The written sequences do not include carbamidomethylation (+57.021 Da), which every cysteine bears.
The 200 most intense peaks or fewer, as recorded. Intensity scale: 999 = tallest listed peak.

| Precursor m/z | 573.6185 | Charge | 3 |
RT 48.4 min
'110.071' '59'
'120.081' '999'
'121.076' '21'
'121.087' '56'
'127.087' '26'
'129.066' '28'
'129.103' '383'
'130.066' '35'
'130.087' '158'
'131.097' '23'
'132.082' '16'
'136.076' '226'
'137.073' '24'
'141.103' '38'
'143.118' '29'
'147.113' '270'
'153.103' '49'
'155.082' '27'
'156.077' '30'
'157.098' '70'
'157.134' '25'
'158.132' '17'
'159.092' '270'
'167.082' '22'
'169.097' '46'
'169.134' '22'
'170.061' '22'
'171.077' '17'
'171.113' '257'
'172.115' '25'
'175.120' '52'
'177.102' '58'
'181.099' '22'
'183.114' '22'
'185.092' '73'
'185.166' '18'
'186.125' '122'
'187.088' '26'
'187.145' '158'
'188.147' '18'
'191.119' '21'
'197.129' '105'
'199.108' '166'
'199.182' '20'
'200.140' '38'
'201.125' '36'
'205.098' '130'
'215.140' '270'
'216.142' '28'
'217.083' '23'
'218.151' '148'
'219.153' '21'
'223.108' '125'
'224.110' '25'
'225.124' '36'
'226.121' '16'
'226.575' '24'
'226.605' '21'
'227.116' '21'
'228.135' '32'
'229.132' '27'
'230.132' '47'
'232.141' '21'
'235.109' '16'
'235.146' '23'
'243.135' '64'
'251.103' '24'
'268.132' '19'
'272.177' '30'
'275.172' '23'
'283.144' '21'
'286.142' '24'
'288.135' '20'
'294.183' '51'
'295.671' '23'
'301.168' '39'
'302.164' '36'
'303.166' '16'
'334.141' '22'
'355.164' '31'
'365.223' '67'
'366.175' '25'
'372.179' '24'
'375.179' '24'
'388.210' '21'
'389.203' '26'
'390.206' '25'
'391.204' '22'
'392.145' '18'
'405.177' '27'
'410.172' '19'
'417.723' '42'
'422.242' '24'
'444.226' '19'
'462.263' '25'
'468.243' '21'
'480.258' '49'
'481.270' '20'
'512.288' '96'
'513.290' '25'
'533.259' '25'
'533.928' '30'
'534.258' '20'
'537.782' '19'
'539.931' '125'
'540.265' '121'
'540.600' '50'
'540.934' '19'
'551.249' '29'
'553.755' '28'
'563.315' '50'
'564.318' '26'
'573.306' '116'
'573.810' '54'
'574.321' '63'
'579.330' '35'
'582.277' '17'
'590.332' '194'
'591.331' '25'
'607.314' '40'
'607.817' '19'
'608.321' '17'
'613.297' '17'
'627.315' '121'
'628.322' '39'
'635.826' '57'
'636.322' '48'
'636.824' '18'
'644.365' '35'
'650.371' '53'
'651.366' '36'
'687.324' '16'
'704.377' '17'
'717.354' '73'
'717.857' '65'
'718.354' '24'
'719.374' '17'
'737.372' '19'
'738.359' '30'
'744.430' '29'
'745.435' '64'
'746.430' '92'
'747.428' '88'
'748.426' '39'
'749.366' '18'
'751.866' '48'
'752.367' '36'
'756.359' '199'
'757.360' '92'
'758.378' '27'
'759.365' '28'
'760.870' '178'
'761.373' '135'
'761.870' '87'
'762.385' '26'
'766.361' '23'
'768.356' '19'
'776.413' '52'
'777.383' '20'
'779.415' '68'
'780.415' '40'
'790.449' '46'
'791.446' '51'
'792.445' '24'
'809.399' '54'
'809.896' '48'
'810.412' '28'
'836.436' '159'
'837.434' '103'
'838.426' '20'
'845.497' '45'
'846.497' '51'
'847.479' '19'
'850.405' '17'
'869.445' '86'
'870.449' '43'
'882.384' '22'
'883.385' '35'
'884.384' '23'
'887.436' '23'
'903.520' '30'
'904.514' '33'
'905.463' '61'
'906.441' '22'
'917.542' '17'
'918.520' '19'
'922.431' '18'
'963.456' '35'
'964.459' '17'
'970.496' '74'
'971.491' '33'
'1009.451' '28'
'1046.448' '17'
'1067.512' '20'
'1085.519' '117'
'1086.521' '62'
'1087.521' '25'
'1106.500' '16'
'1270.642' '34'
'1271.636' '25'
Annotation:
147.113: y_1
218.151: y_2
365.223: y_3
183.114: y_3(2+)
512.288: y_4
627.315: y_5
756.359: y_6
869.445: y_7
970.496: y_8
1085.519: y_9
607.314: y_10(2+)
1270.642: y_11
635.826: y_11(2+)
717.354: y_12(2+)
760.870: y_13(2+)
809.399: y_14(2+)
539.931: y_14(3+)
199.108: b_2
286.142: b_3
375.179: b_7(2+)
850.405: b_8
129.103: y_1-18
130.087: y_1-17
200.140: y_2-18
201.125: y_2-17
738.359: y_6-18
1067.512: y_9-18
751.866: y_13-18(2+)
181.099: b_2-18
268.132: b_3-18
366.175: b_7-18(2+)
171.113: a_2
157.098: int PS-28
167.082: int PS-18
185.092: int PS
186.125: int GK
187.145: int TL-28
197.129: int TL-18
215.140: int TL
217.083: int DT
223.108: int SY-28
225.124: int LE-18
243.135: int LE
251.103: int SY
392.145: int EDF
405.177: int PSYG
410.172: int DFF
120.081: immonium F
136.076: immonium Y
172.115: a_2 isotope
188.147: int TL-28 isotope
216.142: int TL isotope
219.153: y_2 isotope
224.110: int SY-28 isotope
513.290: y_4 isotope
540.265: y_14(3+) isotope
540.600: y_14(3+) 2nd isotope
540.934: y_14(3+) 3rd isotope
607.817: y_10(2+) isotope
608.321: y_10(2+) 2nd isotope
628.322: y_5 isotope
636.322: y_11(2+) isotope
636.824: y_11(2+) 2nd isotope
717.857: y_12(2+) isotope
718.354: y_12(2+) 2nd isotope
752.367: y_13-18(2+) isotope
757.360: y_6 isotope
761.373: y_13(2+) isotope
761.870: y_13(2+) 2nd isotope
809.896: y_14(2+) isotope
870.449: y_7 isotope
971.491: y_8 isotope
1086.521: y_9 isotope
1087.521: y_9 2nd isotope
1271.636: y_11 isotope
Top candidate: TPSYGKDTLEDFFAK - very high, 99%
Precursor mass error: +8.0 ppm
Intensity explained: 59%
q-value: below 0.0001

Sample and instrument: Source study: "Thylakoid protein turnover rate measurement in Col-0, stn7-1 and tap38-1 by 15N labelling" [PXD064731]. Organism of origin: Arabidopsis thaliana. Proteolysis was carried out with trypsin. The fragmentation method was HCD, and the measurements were made on Orbitrap Exploris 240.